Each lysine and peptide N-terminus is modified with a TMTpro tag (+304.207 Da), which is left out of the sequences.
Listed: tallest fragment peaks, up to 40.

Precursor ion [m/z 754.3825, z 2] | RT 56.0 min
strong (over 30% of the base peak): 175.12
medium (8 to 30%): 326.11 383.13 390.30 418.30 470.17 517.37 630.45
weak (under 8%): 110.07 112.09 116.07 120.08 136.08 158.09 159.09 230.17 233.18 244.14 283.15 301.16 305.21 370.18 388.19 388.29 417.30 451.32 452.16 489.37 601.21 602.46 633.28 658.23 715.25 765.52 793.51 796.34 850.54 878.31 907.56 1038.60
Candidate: LVIYGGMSGC[+47.9847]R
ID confidence: fairly confident
Lower-ranked matches: none found
Elemental formula: C57[13C]7H107N15[15N]2O20S2
Intensity explained: 87%
Backbone bonds with an ion: 10 of 10
Taxon: Homo sapiens
Measured neutral mass: 1506.750 Da
Annotated peaks:
  112.09 imm R-NH3
  136.08 imm Y
  158.09 y(1)-NH3+
  175.12 y(1)+
  305.21 cleaved tag
  326.11 y(2)+
  383.13 y(3)+
  390.30 a(1)+
  418.30 b(1)+
  452.16 y(4)-H2O+
  470.17 y(4)+
  489.37 a(2)+
  517.37 b(2)+
  601.21 y(5)+
  602.46 a(3)+
  630.45 b(3)+
  658.23 y(6)+
  715.25 y(7)+
  765.52 a(4)+
  793.51 b(4)+
  850.54 b(5)+
  878.31 y(8)+
  907.56 b(6)+
  1038.60 b(7)+

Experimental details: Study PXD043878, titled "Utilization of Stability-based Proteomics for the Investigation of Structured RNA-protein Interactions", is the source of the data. Organism of origin: Homo sapiens. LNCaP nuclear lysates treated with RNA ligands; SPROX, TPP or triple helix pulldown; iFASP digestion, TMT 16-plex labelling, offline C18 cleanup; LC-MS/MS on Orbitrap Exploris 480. Sample conditions: strain: LNCaP; material: nuclear lysate. Enzyme used for proteolysis: trypsin. Mass spectrometer Orbitrap Exploris 480, fragmentation HCD.